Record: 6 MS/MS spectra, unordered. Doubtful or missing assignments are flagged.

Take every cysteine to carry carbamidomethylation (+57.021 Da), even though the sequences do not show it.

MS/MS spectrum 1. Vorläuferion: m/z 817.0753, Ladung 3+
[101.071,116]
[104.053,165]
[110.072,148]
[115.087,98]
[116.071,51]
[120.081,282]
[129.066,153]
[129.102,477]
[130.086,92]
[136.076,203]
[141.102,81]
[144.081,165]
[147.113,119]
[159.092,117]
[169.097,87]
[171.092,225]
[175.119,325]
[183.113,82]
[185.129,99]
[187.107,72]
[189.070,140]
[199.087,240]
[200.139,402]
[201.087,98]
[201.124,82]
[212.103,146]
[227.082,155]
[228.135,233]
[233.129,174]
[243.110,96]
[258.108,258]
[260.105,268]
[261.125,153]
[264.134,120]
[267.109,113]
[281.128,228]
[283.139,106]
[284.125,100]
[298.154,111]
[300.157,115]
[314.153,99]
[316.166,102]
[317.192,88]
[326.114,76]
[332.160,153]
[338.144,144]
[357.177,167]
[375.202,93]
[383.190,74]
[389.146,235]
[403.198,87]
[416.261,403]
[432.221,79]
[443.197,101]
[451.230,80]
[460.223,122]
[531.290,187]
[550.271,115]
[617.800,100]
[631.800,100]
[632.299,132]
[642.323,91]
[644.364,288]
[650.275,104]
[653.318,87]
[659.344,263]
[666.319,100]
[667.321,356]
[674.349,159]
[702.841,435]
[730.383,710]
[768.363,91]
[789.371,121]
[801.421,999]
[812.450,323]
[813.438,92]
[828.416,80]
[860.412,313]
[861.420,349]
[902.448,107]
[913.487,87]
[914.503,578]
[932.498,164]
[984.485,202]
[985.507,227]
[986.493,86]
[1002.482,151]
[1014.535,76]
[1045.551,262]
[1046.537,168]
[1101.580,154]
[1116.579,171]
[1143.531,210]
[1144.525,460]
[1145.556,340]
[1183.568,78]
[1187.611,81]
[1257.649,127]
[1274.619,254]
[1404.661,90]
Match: VKADRDE[+14.0157]SSPYAAMLAAQDVAAR
How sure: 0.30
Other candidates: VKADR[+14.0157]DESSPYAAMLAAQDVAAR, 0.25; VKADRD[+14.0157]ESSPYAAMLAAQDVAAR, 0.15; VKAD[+14.0157]RDESSPYAAMLAAQDVAAR, 0.15
The doubt is over which residue is modified.
Labelled peaks under the best match: 175.119 -> y1+ | 317.192 -> y3+ | 416.261 -> y4+ | 531.290 -> y5+ | 659.344 -> y6+ | 730.383 -> y7+ | 801.421 -> y8+ | 914.503 -> y9+ | 1045.551 -> y10+ | 1116.579 -> y11+ | 1187.611 -> y12+ | 828.416 -> b7+ | 1002.482 -> b9+ | 550.271 -> b10++ | 631.800 -> b11++ | 667.321 -> b12++ | 1404.661 -> b13+ | 702.841 -> b13++ | 768.363 -> b14++ | 860.412 -> b16++ | 642.323 -> y6-NH3+ | 357.177 -> y7-NH3++ | 141.102 -> b3-H2O++ | 984.485 -> b9-H2O+ | 316.166 -> internal AML | 332.160 -> internal PYA | 403.198 -> internal PYAA | 101.071 -> Q immonium | 104.053 -> M immonium | 136.076 -> Y immonium | 632.299 -> b11++ 13C

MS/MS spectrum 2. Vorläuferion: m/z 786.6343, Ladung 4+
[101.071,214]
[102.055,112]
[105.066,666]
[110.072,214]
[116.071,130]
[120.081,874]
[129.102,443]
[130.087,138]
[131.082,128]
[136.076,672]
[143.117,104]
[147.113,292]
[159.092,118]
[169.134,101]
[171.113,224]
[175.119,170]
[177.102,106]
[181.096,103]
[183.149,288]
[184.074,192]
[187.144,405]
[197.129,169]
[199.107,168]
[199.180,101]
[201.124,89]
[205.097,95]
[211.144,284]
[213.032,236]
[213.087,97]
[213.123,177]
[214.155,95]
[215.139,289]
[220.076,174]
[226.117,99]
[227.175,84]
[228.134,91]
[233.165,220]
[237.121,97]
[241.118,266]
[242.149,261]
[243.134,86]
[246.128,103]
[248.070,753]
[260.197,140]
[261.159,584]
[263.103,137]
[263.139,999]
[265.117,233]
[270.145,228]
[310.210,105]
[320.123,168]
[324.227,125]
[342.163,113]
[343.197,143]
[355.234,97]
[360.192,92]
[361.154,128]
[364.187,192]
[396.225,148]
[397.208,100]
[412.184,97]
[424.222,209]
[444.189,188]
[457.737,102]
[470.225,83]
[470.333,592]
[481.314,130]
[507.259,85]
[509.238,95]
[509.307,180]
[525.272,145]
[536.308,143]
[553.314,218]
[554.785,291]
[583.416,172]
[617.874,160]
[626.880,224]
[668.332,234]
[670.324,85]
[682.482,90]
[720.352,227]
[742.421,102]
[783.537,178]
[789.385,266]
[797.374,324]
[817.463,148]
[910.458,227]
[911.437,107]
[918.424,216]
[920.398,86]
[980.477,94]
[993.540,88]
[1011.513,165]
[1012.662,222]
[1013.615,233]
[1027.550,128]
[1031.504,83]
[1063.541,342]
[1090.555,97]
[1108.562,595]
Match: SCLTIQLIQGHFLDEYDPTIEDSYRK at M+2
How sure: 0.70
Other candidates: SCLTIQ[+0.9840]LIQGHFLDEYDPTIEDSYRK at M+1, 0.10; SCLTIQLIQ[+0.9840]GHFLDEYDPTIEDSYRK at M+1, 0.10
The 1 Da shift has two readings: isotope or deamidation.
Labelled peaks under the best match: 147.113 -> y1+ | 553.314 -> y4+ | 668.332 -> y5+ | 797.374 -> y6+ | 910.458 -> y7+ | 1011.513 -> y8+ | 1108.562 -> y9+ | 554.785 -> y9++ | 248.070 -> b2+ | 361.154 -> b3+ | 129.102 -> y1-H2O+ | 130.087 -> y1-NH3+ | 1090.555 -> y9-H2O+ | 444.189 -> b4-H2O+ | 220.076 -> a2+ | 343.197 -> internal TIQ | 355.234 -> internal IQL | 101.071 -> Q immonium | 102.055 -> E immonium | 110.072 -> H immonium | 120.081 -> F immonium | 136.076 -> Y immonium

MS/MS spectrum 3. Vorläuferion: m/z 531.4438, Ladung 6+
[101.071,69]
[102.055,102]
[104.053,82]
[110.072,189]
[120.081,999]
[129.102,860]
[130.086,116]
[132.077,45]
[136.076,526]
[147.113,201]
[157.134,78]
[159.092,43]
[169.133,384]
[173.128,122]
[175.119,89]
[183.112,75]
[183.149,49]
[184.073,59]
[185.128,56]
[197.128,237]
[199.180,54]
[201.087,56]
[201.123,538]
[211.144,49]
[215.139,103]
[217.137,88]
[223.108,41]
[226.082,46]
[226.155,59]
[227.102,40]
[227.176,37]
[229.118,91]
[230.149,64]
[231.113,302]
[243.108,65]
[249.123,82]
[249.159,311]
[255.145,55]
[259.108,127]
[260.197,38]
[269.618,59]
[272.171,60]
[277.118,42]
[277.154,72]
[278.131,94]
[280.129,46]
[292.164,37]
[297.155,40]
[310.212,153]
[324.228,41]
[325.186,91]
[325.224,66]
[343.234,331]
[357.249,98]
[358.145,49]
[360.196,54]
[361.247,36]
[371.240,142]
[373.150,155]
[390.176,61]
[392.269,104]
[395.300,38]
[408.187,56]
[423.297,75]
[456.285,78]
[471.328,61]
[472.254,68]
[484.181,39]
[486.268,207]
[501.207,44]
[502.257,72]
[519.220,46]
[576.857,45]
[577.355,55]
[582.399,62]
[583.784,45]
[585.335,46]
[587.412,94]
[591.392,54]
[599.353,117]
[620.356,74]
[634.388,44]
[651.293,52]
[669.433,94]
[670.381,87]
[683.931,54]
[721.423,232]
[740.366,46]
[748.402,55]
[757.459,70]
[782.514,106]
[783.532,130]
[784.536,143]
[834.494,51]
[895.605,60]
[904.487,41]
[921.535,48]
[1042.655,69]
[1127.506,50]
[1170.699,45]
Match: EFNQVEIKPEMVGHYLAEFSISYKPVK at M+1
How sure: 0.90
Theoretical neutral mass: 3181.6158 Da
Residues whose order the peaks leave open: E1-F2, N3-Q4, V5-F19, S20-I21, P25-V26
Labelled peaks: 147.113 -> y1+ | 343.234 -> y3+ | 471.328 -> y4+ | 634.388 -> y5+ | 721.423 -> y6+ | 921.535 -> y8+ | 277.118 -> b2+ | 519.220 -> b4+ | 129.102 -> y1-H2O+ | 130.086 -> y1-NH3+ | 325.224 -> y3-H2O+ | 259.108 -> b2-H2O+ | 373.150 -> b3-H2O+ | 501.207 -> b4-H2O+ | 102.055 -> a1+ | 249.123 -> a2+ | 358.145 -> internal PEM | 390.176 -> internal FNQ | 651.293 -> internal PEMVGH | 101.071 -> Q immonium | 104.053 -> M immonium | 110.072 -> H immonium | 120.081 -> F immonium | 136.076 -> Y immonium

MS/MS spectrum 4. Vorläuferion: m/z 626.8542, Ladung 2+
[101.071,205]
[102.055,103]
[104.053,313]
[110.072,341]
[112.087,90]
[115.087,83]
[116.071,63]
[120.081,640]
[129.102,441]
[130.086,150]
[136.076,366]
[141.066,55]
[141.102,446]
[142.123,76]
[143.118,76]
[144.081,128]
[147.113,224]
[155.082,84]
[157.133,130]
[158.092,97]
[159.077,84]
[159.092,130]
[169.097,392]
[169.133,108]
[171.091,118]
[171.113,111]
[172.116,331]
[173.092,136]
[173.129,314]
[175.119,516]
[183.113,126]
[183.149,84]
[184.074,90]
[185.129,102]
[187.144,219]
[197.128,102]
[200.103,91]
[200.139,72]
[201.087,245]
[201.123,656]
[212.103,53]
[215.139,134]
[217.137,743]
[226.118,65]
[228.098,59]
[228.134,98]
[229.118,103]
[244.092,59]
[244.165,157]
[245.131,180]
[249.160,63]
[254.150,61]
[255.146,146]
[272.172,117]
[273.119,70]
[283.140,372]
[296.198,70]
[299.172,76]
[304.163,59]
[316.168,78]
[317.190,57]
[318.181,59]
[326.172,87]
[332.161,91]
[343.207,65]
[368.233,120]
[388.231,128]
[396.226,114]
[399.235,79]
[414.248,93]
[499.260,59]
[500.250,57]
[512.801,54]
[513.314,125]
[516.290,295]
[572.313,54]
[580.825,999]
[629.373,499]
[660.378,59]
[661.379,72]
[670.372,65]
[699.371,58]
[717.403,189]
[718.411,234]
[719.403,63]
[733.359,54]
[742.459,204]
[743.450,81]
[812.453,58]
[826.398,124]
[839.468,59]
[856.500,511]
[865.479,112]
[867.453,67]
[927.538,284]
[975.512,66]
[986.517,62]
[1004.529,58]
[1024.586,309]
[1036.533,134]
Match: no confident match

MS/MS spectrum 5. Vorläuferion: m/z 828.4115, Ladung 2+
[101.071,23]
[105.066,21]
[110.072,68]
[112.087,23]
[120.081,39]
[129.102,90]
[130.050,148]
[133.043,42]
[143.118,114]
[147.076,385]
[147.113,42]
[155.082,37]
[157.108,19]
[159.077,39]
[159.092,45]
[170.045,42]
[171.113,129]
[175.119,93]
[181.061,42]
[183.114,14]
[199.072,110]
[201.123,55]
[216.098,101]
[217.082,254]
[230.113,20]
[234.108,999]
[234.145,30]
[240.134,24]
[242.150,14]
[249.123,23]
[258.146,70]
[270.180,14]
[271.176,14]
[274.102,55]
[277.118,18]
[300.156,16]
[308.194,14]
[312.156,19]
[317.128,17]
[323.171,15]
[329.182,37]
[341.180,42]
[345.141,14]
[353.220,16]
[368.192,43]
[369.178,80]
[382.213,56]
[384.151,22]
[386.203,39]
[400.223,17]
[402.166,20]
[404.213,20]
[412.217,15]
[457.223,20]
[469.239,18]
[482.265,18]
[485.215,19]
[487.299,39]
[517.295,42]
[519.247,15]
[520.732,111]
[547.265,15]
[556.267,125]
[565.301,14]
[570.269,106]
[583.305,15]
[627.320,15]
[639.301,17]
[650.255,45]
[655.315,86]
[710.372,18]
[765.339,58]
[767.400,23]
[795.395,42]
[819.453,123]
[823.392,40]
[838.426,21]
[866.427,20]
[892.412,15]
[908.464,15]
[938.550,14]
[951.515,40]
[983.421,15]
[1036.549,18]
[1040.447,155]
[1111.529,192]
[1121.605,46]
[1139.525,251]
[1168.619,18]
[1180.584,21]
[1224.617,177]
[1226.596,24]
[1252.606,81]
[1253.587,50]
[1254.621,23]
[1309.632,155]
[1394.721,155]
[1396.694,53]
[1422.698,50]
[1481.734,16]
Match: TGN[+0.9840]AGPRPACGVIGISQ
How sure: 0.99
Theoretical neutral mass: 1654.8097 Da
Residues whose order the peaks leave open: T1-G2, P6-R7, P8-A9
Labelled peaks: 147.076 -> y1+ | 234.108 -> y2+ | 404.213 -> y4+ | 517.295 -> y5+ | 159.077 -> b2+ | 274.102 -> b3+ | 345.141 -> b4+ | 402.166 -> b5+ | 655.315 -> b7+ | 823.392 -> b9+ | 983.421 -> b10+ | 1040.447 -> b11+ | 520.732 -> b11++ | 1139.525 -> b12+ | 570.269 -> b12++ | 1252.606 -> b13+ | 1309.632 -> b14+ | 1422.698 -> b15+ | 130.050 -> y1-NH3+ | 216.098 -> y2-H2O+ | 217.082 -> y2-NH3+ | 329.182 -> y3-H2O+ | 386.203 -> y4-H2O+ | 384.151 -> b5-H2O+ | 627.320 -> a7+ | 1111.529 -> a12+ | 1224.617 -> a13+ | 1394.721 -> a15+ | 143.118 -> internal IG-CO | 155.082 -> internal GP | 171.113 -> internal IG | 183.114 -> internal IS-H2O | 201.123 -> internal IS | 240.134 -> internal GIS-H2O | 258.146 -> internal GIS | 270.180 -> internal GVI | 317.128 -> internal CGV | 485.215 -> internal PACGV | 639.301 -> internal PRPACG | 101.071 -> Q immonium | 112.087 -> R-NH3 immonium | 133.043 -> C(cam) immonium

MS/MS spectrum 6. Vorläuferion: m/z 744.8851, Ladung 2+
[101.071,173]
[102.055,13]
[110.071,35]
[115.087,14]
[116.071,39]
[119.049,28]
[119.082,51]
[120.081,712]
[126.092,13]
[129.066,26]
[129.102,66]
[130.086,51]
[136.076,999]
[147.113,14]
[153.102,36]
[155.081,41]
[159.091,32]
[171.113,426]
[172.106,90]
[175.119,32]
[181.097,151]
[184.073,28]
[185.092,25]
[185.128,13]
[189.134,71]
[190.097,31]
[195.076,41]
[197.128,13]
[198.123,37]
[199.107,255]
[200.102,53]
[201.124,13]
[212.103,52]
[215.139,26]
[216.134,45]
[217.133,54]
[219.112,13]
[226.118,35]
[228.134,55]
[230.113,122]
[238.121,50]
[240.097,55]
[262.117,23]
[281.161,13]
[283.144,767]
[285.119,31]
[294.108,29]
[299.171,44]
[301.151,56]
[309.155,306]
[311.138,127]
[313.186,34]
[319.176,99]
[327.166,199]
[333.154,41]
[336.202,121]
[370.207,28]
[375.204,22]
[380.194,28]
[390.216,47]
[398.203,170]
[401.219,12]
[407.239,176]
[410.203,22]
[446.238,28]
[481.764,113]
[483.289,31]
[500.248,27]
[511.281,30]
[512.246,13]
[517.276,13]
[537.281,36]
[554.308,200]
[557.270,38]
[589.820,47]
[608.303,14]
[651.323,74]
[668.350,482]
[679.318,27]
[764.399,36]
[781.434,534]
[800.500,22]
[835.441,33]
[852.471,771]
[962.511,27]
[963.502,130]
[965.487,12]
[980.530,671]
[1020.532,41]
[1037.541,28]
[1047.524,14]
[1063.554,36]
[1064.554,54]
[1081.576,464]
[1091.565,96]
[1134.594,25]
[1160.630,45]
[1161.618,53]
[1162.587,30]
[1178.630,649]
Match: YFPTQALNFAFR[+14.0157]
How sure: 0.90
Theoretical neutral mass: 1487.7561 Da
Residues whose order the peaks leave open: Y1-F2
Labelled peaks: 189.134 -> y1+ | 336.202 -> y2+ | 407.239 -> y3+ | 554.308 -> y4+ | 668.350 -> y5+ | 781.434 -> y6+ | 852.471 -> y7+ | 980.530 -> y8+ | 1081.576 -> y9+ | 1178.630 -> y10+ | 589.820 -> y10++ | 311.138 -> b2+ | 172.106 -> y1-NH3+ | 319.176 -> y2-NH3+ | 390.216 -> y3-NH3+ | 537.281 -> y4-NH3+ | 651.323 -> y5-NH3+ | 835.441 -> y7-NH3+ | 963.502 -> y8-NH3+ | 1064.554 -> y9-NH3+ | 283.144 -> a2+ | 380.194 -> a3+ | 171.113 -> internal PT-CO | 181.097 -> internal PT-H2O | 185.128 -> internal AL | 199.107 -> internal PT | 200.102 -> internal QA | 212.103 -> internal TQ-H2O | 219.112 -> internal FA | 228.134 -> internal LN | 230.113 -> internal TQ | 262.117 -> internal NF | 299.171 -> internal ALN | 301.151 -> internal TQA | 309.155 -> internal PTQ-H2O | 313.186 -> internal QAL | 327.166 -> internal PTQ | 333.154 -> internal NFA | 375.204 -> internal LNF | 398.203 -> internal PTQA | 446.238 -> internal ALNF | 101.071 -> Q immonium | 120.081 -> F immonium | 136.076 -> Y immonium

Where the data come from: The sample was taken from Neurospora crassa. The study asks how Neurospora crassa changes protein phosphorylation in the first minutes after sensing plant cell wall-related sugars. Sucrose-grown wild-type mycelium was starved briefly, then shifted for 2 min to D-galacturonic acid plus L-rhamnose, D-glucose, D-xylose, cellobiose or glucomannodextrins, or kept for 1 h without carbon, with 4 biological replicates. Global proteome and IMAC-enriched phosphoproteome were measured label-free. The sample: strain: FGSC 2489; genotype: wild type; medium: Vogel's salts, pre-grown on 2% sucrose; treatment: glucomannodextrins; dose: 2 mM; time: 2 minute. Cleavage enzyme: trypsin. The instrument in this experiment was Q Exactive.